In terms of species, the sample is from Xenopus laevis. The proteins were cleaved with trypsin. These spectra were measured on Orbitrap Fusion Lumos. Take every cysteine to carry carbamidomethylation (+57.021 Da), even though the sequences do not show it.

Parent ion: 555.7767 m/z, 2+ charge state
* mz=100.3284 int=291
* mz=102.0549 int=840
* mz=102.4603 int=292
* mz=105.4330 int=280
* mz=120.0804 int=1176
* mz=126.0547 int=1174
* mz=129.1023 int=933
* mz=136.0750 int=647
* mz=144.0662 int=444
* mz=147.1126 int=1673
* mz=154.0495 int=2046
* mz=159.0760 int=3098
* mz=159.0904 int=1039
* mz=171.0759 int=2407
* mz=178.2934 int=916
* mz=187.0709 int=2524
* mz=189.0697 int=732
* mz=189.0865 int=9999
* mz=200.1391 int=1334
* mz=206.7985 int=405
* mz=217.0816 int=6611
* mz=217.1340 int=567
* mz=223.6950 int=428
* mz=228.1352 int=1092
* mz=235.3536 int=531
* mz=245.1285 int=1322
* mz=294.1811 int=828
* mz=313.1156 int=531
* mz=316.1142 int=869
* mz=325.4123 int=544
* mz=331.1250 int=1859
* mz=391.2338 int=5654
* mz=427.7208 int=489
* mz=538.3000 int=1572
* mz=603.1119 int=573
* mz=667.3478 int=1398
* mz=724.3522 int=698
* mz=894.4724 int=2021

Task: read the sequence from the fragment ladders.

Converting the precursor at m/z 555.7767 (2+) to neutral mass gives 1109.539 Da.

The y-ion series, read from the C-terminus, with a start of 19.018 (water plus a proton):
y1 147.1126: +128.0948 = K
y2 294.1811: +147.0685 = F
y3 391.2338: +97.0527 = P
y4 538.3000: +147.0662 = F
y5 667.3478: +129.0478 = E
y7 894.4724: +227.1246 = a gap consistent with A + R, or L/I + N, or Q + V
Remaining mass between the last y ion and MH+: 216.07 = a gap consistent with D + T, or E + S

b ions in order from the N-terminus, measured from a proton (1.007):
b2 217.0816: +216.0743 = a gap consistent with D + T, or E + S
b3 331.1250: +114.0434 = N

From b 331.1250, y 667.3478 and the neutral mass: 113.08 = L/I

Putting the steps together: [216.0743 Da]NLEFPFK. This is not a full sequence. L = Leu or Ile.

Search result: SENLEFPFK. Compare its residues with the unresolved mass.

SE accounts for the 216.0743 gap (calc. 216.075).
Its calculated mass is 1109.539 Da, and the precursor gives 1109.539.

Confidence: confident, 99%
Peak labels: immonium E (102.0549) | immonium F (120.0804) | y_1-H2O (129.1023) | y_1 (147.1126) | a_2 (189.0865) | int(NL-CO) (200.1391) | b_2 (217.0816) | int(FP-CO) (217.1340) | int(NL) (228.1352) | int(FP) (245.1285) | y_2 (294.1811) | b_3-H2O (313.1156) | b_3 (331.1250) | y_3 (391.2338) | y_4 (538.3000) | y_5 (667.3478) | y_7 (894.4724)